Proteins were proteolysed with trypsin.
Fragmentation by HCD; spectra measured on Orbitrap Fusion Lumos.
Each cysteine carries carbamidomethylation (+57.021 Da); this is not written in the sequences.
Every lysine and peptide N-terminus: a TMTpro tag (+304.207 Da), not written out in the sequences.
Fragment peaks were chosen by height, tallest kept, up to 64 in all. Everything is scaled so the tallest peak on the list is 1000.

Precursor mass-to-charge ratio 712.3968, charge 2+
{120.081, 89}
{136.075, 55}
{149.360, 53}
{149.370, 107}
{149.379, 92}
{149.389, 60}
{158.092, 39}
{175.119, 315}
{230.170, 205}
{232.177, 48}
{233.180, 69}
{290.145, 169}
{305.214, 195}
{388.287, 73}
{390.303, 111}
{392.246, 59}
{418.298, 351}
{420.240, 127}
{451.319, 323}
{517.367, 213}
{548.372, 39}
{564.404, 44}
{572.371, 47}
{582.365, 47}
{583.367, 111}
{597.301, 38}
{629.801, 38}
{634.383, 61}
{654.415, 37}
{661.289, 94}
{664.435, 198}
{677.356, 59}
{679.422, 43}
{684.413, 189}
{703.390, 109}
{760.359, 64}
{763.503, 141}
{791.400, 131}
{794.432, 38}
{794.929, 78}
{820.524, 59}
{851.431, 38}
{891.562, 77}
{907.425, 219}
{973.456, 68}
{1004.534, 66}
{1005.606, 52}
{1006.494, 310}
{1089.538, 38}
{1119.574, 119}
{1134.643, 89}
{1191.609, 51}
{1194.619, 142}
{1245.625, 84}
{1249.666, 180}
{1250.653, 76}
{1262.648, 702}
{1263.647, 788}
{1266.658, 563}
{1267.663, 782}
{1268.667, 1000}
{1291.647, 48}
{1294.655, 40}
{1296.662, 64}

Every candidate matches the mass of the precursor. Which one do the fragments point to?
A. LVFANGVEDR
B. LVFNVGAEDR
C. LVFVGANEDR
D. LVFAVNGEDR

LVFVGANEDR, labeled C.

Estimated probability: 99%
Identified fragments: 120.081 -> Imm-F, 158.092 -> y(1)-NH3, 175.119 -> y(1), 290.145 -> y(2), 305.214 -> tag ion, 390.303 -> a(1), 418.298 -> b(1), 517.367 -> b(2), 661.289 -> y(6), 664.435 -> b(3), 703.390 -> parent-H2O(2+), 760.359 -> y(7), 763.503 -> b(4), 820.524 -> b(5), 891.562 -> b(6), 907.425 -> y(8), 1005.606 -> b(7), 1006.494 -> y(9), 1134.643 -> b(8), 1249.666 -> b(9)